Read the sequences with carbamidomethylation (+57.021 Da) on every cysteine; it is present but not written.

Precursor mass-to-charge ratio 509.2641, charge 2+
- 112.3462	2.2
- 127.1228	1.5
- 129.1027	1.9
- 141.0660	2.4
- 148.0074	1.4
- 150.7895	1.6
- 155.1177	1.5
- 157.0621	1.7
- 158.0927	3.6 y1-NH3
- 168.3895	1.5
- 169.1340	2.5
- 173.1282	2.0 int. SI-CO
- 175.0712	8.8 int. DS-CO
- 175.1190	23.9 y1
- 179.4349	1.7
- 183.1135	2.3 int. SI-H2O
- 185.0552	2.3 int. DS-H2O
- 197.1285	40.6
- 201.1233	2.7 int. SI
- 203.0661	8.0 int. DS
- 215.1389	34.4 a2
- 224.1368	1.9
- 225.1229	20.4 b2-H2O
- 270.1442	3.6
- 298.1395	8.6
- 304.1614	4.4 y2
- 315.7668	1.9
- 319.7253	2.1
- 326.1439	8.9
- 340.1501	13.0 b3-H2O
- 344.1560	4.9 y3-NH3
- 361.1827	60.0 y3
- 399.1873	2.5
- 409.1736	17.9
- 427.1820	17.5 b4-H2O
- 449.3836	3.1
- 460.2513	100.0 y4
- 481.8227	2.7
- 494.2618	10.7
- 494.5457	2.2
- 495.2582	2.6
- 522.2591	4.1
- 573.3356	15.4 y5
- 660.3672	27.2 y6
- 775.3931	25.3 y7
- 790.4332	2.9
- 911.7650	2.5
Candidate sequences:
- Q(deam)LDSIVGER, probability 99%
Calculated monoisotopic mass: 1016.5138 Da | Precursor error: -0.2 ppm | Explained intensity: 73% | Bond coverage: 7 of 8 | Order not shown by the fragments: Q1-L2

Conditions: The sample was taken from Homo sapiens. The digest was prepared with trypsin. Fragmented using HCD.